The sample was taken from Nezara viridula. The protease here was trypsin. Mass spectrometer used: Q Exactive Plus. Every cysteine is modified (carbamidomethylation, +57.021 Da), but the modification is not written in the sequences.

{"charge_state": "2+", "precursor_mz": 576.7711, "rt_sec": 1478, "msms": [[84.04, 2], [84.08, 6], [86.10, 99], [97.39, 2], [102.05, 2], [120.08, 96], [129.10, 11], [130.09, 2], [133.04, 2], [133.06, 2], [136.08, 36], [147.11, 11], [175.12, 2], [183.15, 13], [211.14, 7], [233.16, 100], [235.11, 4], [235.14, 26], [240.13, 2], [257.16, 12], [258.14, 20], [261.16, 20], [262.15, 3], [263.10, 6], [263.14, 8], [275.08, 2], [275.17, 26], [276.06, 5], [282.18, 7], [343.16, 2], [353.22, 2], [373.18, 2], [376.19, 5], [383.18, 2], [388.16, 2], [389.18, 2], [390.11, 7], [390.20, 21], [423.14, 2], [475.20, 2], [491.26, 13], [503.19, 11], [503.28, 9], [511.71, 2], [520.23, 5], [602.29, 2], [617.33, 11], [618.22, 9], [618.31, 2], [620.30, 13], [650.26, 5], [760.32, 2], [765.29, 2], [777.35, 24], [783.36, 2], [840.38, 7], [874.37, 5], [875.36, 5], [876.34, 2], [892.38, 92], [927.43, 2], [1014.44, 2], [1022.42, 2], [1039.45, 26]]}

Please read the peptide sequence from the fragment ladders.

Precursor (2+) at m/z 576.7711: neutral mass 1151.528 Da.

From a start of water plus a proton (19.018), the y ions read from the C-terminal end:
y1 147.11: +128.09 = K
y2 275.17: +128.06 = Q
y3 390.20: +115.03 = D
y4 503.28: +113.08 = L/I
y5 617.33: +114.05 = N
y6 777.35: +160.02 = C(+57.02)
y7 892.38: +115.03 = D
y8 1039.45: +147.07 = F
Taking the last y ion from MH+ leaves 113.08 = L/I

Series: b; read from: N-terminus; start: a proton (1.007):
b2 261.16: +260.15 = a gap that may be F + L/I (this step gives no order)
b3 376.19: +115.03 = D
b5 650.26: +274.07 = a gap that may be C(+57.02) + N (this step gives no order)

The peptide that matches is LFDCNLDQK, with a calculated mass of 1151.528 Da. These steps cannot tell L from I.

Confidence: 99%
What each peak is:
ion	m/z
imm(Q-17)	84.04
imm(K-17)	84.08
imm(L/I)	86.10
imm(F)	120.08
y1-18	129.10
y1-17	130.09
imm(C(cam))	133.04
y1	147.11
a2	233.16
FD-28 internal	235.11
y2-18	257.16
y2-17	258.14
b2	261.16
FD internal	263.10
CN internal	275.08
y2	275.17
DC internal	276.06
NLD internal	343.16
b3	376.19
CNL internal	388.16
y6^2	389.18
DCN internal	390.11
y3	390.20
FDC internal	423.14
DCNL internal	503.19
y4	503.28
y8-17^2	511.71
y8^2	520.23
y5	617.33
b5	650.26
y6-17	760.32
y6	777.35
y7-18	874.37
y7-17	875.36
y7	892.38
y8-17	1022.42
y8	1039.45